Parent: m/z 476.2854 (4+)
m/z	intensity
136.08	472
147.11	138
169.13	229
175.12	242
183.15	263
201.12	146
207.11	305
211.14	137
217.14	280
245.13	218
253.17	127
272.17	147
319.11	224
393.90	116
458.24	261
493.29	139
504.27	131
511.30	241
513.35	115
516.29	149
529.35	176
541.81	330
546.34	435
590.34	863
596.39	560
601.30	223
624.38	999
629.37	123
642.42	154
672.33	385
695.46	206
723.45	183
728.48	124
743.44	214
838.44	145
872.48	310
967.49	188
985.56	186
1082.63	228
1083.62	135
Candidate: LRPGSLVPPLETEKLPR (0.99)
Mods: none
Chemical formula: C86H148N24O24
Precursor error: +1.4 ppm
Matched intensity: 56%
Species: Homo sapiens
What each peak is:
175.12	y(1) +R
272.17	y(2) +P
513.35	y(4) +KL
743.44	y(6) +TE
872.48	y(7) +E
985.56	y(8) +L
493.29	y(8)^2+
1082.63	y(9) +P
541.81	y(9)^2+
590.34	y(10)^2+ +P
393.90	y(10)^3+
511.30	b(5)
624.38	b(6) +L
723.45	b(7) +V
253.17	b(2)-NH3
596.39	a(6)
695.46	a(7)
183.15	PL-CO internal
201.12	SL internal
211.14	PL internal

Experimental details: Material from Homo sapiens was analysed. The sample: material: cultured cells; fraction: HILIC fraction 10. The proteins were cleaved with trypsin. The method of fragmentation was HCD.